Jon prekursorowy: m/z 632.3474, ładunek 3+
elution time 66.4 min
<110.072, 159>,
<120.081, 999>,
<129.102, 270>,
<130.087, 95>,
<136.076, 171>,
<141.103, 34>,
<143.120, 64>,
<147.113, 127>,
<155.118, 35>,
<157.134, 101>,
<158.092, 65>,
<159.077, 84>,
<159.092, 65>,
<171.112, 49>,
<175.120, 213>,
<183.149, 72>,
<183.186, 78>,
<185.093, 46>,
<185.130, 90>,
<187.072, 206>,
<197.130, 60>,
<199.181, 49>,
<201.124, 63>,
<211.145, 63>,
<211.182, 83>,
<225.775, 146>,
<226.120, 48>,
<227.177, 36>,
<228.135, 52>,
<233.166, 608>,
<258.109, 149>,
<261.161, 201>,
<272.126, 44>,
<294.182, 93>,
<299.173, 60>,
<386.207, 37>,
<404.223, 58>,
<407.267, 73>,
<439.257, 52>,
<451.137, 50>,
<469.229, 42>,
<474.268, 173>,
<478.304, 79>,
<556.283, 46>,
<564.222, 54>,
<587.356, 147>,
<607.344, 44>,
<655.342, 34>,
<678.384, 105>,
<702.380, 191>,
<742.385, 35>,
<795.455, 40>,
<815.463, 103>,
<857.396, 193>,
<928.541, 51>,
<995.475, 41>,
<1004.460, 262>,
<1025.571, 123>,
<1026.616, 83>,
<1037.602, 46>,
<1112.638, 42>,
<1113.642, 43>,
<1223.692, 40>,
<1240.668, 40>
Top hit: DAALNAVQSPLLDIGIER (secure, 99%)
Chemical formula: C82H139N23O28
Bonds covered: 11 of 17
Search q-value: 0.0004
Order not fixed by the main ion series: D1-A2, L4-A6, S9-P10, G15-E17
Interpreted peaks: [(175.120, "y1+"), (474.268, "y4+"), (587.356, "y5+"), (294.182, "y5++"), (702.380, "y6+"), (815.463, "y7+"), (928.541, "y8+"), (1112.638, "y10+"), (1240.668, "y11+"), (187.072, "b2+"), (258.109, "b3+"), (556.283, "b6+"), (655.342, "b7+"), (158.092, "y1-NH3+"), (159.077, "a2+"), (299.173, "internal ALN"), (386.207, "internal AVQS"), (439.257, "internal PLLD"), (1113.642, "y10+ isotope")]

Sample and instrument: Digestion protease: trypsin. MS/MS fragmentation: HCD.